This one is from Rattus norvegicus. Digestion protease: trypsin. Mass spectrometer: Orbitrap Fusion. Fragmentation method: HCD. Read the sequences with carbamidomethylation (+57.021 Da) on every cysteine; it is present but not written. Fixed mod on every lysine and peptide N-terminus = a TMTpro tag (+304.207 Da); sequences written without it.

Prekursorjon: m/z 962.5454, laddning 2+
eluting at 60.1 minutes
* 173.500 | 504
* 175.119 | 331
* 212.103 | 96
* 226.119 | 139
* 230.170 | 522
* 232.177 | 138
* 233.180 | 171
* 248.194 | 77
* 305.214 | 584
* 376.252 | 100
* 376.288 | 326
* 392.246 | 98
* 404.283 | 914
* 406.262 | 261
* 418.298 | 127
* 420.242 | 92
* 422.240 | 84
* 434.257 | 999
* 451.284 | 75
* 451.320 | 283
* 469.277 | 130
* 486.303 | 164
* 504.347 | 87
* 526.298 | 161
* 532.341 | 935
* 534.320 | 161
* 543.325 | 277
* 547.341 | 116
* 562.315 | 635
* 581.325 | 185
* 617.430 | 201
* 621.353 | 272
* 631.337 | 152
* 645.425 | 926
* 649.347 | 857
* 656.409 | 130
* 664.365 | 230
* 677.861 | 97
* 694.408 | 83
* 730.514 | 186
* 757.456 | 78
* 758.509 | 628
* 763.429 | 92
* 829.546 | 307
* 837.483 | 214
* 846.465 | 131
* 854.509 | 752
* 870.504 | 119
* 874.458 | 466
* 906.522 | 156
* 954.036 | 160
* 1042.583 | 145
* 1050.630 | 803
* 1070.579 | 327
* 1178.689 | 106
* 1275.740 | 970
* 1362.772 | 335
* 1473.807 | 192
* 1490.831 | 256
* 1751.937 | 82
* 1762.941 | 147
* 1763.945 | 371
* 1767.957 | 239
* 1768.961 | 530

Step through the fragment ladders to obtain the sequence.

The precursor ion at m/z 962.5454 carries charge 2+, so its neutral mass is 1923.076 Da.

y ions read from the C-terminal end; the starting point is water plus a proton (19.018):
y1 175.119: +156.101 = R
y ion 486.303: +311.184 = a gap, left open
y ion 543.325: +57.022 = G
y ion 656.409: +113.084 = L/I
y ion 757.456: +101.047 = T
y ion 854.509: +97.053 = P
y ion 1050.630: +196.121 = a gap (could be P + V, in either order)
y ion 1178.689: +128.059 = Q
y ion 1275.740: +97.051 = P
y ion 1362.772: +87.032 = S
y ion 1490.831: +128.059 = Q
Remaining mass between the last y ion and MH+: 433.25 = E with the terminal +304.21

Reading the b ions from the N-terminus, with a proton (1.007) as the start:
b1 434.257: +433.250 = E with the terminal +304.21
b2 562.315: +128.058 = Q
b3 649.347: +87.032 = S
b5 874.458: +225.111 = a gap (could be P + Q, in either order)
b7 1070.579: +196.121 = a gap (could be P + V, in either order)

What the steps support is EQSPQ[gap 196.121]PTLG[gap 311.184]R; they leave the rest open. Read L as L or I.

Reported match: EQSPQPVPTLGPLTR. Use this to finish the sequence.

Gap 196.121 -> PV (196.121)
Gap 311.184 -> PLT (311.185)
Total: 1923.075 Da calculated, 1923.076 Da from the precursor.

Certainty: very strong, 99%
Annotation:
- b1, 434.257
- y12, 1275.740
- b3, 649.347
- y10, 1050.630
- y8, 854.509
- b2, 562.315
- tag ion, 305.214
- b5, 874.458
- y13, 1362.772
- y1, 175.119
- b7, 1070.579
- y5, 543.325
- a3, 621.353
- a1, 406.262
- y14, 1490.831
- y8-NH3, 837.483
- y14-NH3, 1473.807
- y4, 486.303
- y5-NH3, 526.298
- a2, 534.320
- parent-NH3(2+), 954.036
- b3-H2O, 631.337
- a7, 1042.583
- internal PQ, 226.119
- a5, 846.465
- y4-NH3, 469.277
- y6, 656.409
- y11, 1178.689
- internal PQPV, 422.240
- y7, 757.456